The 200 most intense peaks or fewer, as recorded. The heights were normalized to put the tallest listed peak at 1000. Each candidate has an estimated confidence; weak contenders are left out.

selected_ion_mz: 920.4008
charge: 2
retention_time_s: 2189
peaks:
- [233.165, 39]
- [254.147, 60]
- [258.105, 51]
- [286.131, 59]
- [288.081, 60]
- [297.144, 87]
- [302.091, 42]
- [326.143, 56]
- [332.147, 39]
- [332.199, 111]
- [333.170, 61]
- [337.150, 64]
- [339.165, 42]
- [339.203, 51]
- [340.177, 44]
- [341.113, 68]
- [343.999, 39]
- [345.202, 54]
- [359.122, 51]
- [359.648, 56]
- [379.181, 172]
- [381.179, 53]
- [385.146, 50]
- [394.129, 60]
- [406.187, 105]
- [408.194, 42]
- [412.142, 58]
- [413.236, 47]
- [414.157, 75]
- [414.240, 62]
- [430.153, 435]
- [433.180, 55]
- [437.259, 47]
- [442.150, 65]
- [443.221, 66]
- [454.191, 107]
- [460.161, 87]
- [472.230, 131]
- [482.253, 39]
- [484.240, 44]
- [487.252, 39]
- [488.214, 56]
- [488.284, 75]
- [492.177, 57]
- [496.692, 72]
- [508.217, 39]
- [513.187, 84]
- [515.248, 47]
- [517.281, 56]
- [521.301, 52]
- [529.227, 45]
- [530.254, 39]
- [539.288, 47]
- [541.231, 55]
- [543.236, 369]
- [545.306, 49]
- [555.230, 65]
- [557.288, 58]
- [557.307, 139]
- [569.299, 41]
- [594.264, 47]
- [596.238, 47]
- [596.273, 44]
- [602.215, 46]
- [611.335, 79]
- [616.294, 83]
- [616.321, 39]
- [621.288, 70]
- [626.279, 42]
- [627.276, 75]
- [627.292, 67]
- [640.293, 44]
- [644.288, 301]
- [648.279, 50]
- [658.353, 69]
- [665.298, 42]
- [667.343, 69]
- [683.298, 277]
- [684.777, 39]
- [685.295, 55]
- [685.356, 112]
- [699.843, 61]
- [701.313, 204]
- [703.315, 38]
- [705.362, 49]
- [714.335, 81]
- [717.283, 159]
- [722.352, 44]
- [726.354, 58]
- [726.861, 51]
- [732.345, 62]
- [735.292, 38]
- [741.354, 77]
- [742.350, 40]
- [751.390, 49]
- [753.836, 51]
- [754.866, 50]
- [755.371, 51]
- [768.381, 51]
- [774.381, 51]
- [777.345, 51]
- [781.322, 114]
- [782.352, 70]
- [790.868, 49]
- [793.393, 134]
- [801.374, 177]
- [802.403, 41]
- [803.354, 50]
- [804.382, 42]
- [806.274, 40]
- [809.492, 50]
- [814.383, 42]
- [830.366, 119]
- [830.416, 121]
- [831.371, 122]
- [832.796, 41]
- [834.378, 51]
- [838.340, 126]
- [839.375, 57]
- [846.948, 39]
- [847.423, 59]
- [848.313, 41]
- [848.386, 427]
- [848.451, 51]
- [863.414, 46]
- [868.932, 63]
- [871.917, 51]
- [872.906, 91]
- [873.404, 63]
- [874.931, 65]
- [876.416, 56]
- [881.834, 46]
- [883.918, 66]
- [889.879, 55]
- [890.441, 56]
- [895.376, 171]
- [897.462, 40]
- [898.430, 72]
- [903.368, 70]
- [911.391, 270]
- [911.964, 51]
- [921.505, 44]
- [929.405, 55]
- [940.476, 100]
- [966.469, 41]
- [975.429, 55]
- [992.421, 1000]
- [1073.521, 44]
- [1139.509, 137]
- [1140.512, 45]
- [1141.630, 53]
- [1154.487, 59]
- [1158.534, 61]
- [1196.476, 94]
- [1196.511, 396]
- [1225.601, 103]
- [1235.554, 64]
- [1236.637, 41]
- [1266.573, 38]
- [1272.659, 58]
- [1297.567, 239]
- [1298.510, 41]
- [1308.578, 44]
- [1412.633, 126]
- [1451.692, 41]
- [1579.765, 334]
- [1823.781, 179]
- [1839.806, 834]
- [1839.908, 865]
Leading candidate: GDDAALTGFPGGPYDAC(+57.02)R
Estimated confidence: very strong
PTMs: carbamidomethylation on C17
Chemical formula: C78H114N22O28S
Mass error: -1.3 ppm
Matched intensity: 39%
Observed mass: 1838.787 Da
Order not fixed by the main ion series: G1-D2, P13-D15, A16-R18
Annotated peaks: y9+ at 992.421, prec+ at 1839.806, b5+ at 430.153, b9+ at 848.386, y11+ at 1196.511, b6+ at 543.236, b7+ at 644.288, b8-H2O+ at 683.298, prec-H2O++ at 911.391, y12+ at 1297.567, b8+ at 701.313, y8+ at 895.376, y10+ at 1139.509, y7+ at 838.340, b9-H2O+ 13C at 831.371, b9-H2O+ at 830.366, y6+ at 781.322, y3+ at 406.187, a7+ at 616.294, y14++ at 741.354, b4-H2O+ at 341.113, y14-H2O++ at 732.345, b3+ at 288.081, b5-H2O+ at 412.142, b4+ at 359.122, y16++ at 834.378, a6+ at 515.248, y10+ 13C at 1140.512, b7-H2O+ at 626.279

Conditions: Taxonomy: Caulobacter vibrioides NA1000. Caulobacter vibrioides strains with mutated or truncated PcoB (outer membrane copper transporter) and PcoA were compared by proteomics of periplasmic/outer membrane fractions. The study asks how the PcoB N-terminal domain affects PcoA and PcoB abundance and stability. Sample details: strain: NA1000; medium: PYE. Protease used: trypsin. Mass spectrometer: timsTOF Pro.